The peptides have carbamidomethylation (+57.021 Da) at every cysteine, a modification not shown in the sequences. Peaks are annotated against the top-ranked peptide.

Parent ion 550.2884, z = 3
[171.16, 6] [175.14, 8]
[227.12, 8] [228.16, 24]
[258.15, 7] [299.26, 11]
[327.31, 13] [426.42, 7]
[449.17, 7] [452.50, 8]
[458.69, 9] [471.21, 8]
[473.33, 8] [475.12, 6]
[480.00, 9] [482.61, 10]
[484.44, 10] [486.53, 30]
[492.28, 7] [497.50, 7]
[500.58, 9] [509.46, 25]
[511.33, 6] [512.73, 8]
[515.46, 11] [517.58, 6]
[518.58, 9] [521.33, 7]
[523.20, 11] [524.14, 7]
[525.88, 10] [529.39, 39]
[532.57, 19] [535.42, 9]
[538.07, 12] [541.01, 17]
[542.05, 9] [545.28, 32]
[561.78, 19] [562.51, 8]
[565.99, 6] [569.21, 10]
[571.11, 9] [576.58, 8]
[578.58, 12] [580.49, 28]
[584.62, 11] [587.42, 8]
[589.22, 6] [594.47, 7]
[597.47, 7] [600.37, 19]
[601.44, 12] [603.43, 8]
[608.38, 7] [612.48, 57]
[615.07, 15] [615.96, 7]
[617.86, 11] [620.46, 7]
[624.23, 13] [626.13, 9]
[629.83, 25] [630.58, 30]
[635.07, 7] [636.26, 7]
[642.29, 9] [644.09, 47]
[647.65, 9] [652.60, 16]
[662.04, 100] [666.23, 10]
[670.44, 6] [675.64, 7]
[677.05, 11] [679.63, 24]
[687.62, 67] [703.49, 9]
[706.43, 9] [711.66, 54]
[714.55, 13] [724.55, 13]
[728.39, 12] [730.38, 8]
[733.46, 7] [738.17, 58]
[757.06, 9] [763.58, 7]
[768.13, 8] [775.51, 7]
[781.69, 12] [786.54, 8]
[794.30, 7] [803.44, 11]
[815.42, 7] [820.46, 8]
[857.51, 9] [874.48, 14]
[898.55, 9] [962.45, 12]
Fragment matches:
* 175.14 = y1
* 228.16 = b3
* 299.26 = a4
* 327.31 = b4
* 426.42 = b5
* 511.33 = y5-H2O
* 529.39 = y5
* 561.78 = y10++
* 600.37 = y6
* 612.48 = y11++
* 662.04 = y12++
* 711.66 = y13++
* 738.17 = b15++
* 768.13 = y14++
Candidate: GGLVVTCSM[+15.9949]KAPASVR (confident)
Modified residues: oxidation on M9; Bond coverage: 8 of 15; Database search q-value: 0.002; Taxon: Pogona vitticeps; Observed mass: 1647.843 Da

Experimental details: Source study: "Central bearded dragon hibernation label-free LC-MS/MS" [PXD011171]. organism=Pogona vitticeps. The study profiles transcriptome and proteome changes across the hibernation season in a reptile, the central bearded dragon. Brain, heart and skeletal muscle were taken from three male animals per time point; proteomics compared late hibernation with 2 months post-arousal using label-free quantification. The proteins underwent trypsin digestion. Run on Orbitrap Fusion Lumos. Expect fragment mass errors of up to 0.5 m/z.